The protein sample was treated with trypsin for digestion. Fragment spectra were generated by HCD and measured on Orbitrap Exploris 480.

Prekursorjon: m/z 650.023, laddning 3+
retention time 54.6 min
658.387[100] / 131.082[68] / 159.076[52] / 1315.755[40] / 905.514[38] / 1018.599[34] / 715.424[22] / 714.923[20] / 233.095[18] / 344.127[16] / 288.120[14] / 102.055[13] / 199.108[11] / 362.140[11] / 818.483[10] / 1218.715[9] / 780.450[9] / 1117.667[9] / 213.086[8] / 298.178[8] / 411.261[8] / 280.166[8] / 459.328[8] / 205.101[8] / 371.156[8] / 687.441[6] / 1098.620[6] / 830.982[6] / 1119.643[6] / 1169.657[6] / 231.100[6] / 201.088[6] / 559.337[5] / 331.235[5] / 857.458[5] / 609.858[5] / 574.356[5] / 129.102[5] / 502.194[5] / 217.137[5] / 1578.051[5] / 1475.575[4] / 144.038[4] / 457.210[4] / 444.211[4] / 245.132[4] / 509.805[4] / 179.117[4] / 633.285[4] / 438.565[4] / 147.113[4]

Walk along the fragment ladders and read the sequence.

With a charge of 3+, the precursor at m/z 650.023 amounts to 1947.047 Da as a neutral molecule.

Reading the y ions from the C-terminus, with water plus a proton (19.018) as the start:
y1 147.113: +128.095 = K
y3 331.235: +184.122 = possibly A + L/I
y4 459.328: +128.093 = K
y5 574.356: +115.028 = D
y6 687.441: +113.085 = L/I
y7 818.483: +131.042 = M
y8 905.514: +87.031 = S
y9 1018.599: +113.085 = L/I
y10 1117.667: +99.068 = V
y11 1218.715: +101.048 = T
y12 1315.755: +97.040 = P
Subtract the last y ion from the whole peptide (MH+): 632.30 = residues not identified by this step

b-ion ladder, read starting at the N-terminus, from a single proton (1.007):
b2 159.076: +158.069 = possibly A + S, or G + T
b3 288.120: +129.044 = E

The complement of y 1315.755 lies 345.19 from b 288.120: residues not identified by this step

What the steps support is {158.069}E{345.19}PTVLSMLDK{184.122}K; they leave the rest open. Each L may be isoleucine.

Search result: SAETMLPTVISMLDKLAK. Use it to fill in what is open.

158.069 Da is SA, whose residues add up to 158.069.
345.19 Da is TML, whose residues add up to 345.172.
184.122 Da is LA, whose residues add up to 184.121.
Calculated mass 1947.042 Da; observed 1947.047 Da.

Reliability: 99%
Fragment annotation: 102.055 (imm(E)), 129.102 (y1-H2O), 131.082 (a2), 147.113 (y1), 159.076 (b2), 199.108 (internal-PT), 201.088 (internal-AE), 205.101 (internal-TM-CO), 213.086 (internal-ET-H2O), 217.137 (internal-ML-CO), 231.100 (internal-ET), 233.095 (internal-TM), 245.132 (internal-ML), 280.166 (internal-PTV-H2O), 288.120 (b3), 298.178 (internal-PTV), 331.235 (y3), 344.127 (internal-ETM-H2O), 362.140 (internal-ETM), 371.156 (b4-H2O), 411.261 (internal-LPTV), 459.328 (y4), 502.194 (b5-H2O), 509.805 (y9 2+), 559.337 (y10 2+), 574.356 (y5), 609.858 (y11 2+), 658.387 (y12 2+), 687.441 (y6), 714.923 (y13 2+), 715.424 (y13 2+ M+1), 780.450 (y14 2+), 818.483 (y7), 830.982 (y15 2+), 905.514 (y8), 1018.599 (y9), 1117.667 (y10), 1218.715 (y11), 1315.755 (y12)